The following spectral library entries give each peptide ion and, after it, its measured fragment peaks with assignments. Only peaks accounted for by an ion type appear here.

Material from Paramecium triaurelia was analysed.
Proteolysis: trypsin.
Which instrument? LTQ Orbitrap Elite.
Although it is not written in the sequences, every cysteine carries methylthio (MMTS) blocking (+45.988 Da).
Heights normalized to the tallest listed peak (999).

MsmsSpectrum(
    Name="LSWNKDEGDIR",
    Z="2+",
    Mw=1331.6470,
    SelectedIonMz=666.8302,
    peak_list=[(159.0919, 310, "immonium W"), (173.1286, 61, "a2"), (175.1193, 70, "y1"), (201.1234, 52, "b2"), (243.1465, 55, "int NK"), (246.1235, 33, "int SW-CO"), (274.1192, 50, "int SW"), (288.2029, 999, "y2"), (301.1295, 50, "int WN"), (369.1933, 74, "b3-H2O"), (388.1643, 27, "int SWN"), (460.2520, 59, "y4"), (566.7722, 83, "y9²⁺"), (589.2944, 119, "y5"), (610.2888, 118, "y10²⁺"), (704.3210, 260, "y6"), (832.4171, 191, "y7"), (929.4369, 46, "y8-NH3"), (946.4592, 236, "y8"), (1045.4591, 282, "b9"), (1132.5375, 93, "y9")]
)
Confidence in the match: confident, 99%